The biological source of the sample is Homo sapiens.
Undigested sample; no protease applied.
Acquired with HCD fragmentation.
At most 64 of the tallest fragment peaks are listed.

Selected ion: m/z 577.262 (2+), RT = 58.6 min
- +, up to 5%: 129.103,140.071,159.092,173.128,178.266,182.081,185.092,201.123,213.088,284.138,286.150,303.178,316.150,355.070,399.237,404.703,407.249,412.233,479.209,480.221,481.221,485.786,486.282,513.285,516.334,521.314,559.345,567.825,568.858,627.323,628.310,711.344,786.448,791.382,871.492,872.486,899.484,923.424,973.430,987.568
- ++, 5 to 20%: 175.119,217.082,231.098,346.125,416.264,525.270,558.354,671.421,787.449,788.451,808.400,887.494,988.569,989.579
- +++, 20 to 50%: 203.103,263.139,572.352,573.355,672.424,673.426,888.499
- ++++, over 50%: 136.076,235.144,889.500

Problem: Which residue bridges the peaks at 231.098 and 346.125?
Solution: Delta = 115.027; match: aspartate (D) (residue mass 115.027).

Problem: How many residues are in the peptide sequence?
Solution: 9 residues.

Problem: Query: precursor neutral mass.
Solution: Taking the proton mass 1.00728 off the m/z and then multiplying by 2 gives 1152.509 Da.

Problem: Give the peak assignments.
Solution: 182.081: y1+ +Y | 525.270: y4+ +KTN | 263.139: y4++ | 711.344: y5+ +W | 808.400: y6+ +P | 404.703: y6++ | 923.424: y7+ +D | 231.098: b2+ +TE | 346.125: b3+ +D | 213.088: b2-H2O+ | 203.103: a2+ | 412.233: int PWK | 513.285: int PWKT | 627.323: int PWKTN | 136.076: immonium Y | 159.092: immonium W

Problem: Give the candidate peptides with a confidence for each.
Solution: TEDPWKTNY (prob. 99%)

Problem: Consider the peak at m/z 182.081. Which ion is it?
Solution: The peak at m/z 182.081 is y1+: the last residue (Y), charge 1+.

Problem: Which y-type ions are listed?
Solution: y1, y4, y5, y6 and y7.

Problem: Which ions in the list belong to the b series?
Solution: b2 and b3.